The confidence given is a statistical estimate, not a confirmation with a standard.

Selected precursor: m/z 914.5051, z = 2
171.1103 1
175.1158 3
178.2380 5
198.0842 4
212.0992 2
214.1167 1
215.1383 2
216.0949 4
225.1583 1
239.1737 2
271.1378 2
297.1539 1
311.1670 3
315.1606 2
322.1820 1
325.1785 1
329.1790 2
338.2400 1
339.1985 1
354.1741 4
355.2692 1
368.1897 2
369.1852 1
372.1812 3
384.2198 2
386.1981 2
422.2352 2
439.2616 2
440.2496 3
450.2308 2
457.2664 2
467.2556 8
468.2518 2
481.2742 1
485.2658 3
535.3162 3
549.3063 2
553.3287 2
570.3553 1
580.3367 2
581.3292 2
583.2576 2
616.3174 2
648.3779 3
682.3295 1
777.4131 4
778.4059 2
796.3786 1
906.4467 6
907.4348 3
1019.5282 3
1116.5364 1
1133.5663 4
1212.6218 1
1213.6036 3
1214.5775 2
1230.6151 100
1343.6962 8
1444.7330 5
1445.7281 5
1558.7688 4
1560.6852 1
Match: IGVNTLPNIEEVNIFR
P(correct): 0.99
Alternative assignments: none close
Mods: none | Calculated mass: 1826.9890 Da | Precursor error: +3.6 ppm | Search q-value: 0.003 | Observed mass: 1826.996 Da | Residues the ladder does not order: I1-G2, V3-N4, N13-I14
Fragment assignments: b2 = 171.1103 | y1 = 175.1158 | y2 = 322.1820 | b4 = 384.2198 | b5-H2O = 467.2556 | b5 = 485.2658 | y4 = 549.3063 | b6-H2O = 580.3367 | b6-NH3 = 581.3292 | y5 = 648.3779 | y6 = 777.4131 | y7 = 906.4467 | y8 = 1019.5282 | y9-NH3 = 1116.5364 | y9 = 1133.5663 | y10-H2O = 1212.6218 | y10-NH3 = 1213.6036 | y10 = 1230.6151 | y11 = 1343.6962

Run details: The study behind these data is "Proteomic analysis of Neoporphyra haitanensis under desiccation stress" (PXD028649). Species of origin: Pyropia haitanensis. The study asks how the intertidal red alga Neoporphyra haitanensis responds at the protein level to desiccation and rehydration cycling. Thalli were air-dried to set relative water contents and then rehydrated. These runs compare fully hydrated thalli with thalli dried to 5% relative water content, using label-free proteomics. Conditions of this sample: material: thalli; treatment: hydrated (control). Digestion enzyme: trypsin. Which instrument and fragmentation? Orbitrap Fusion Lumos and HCD.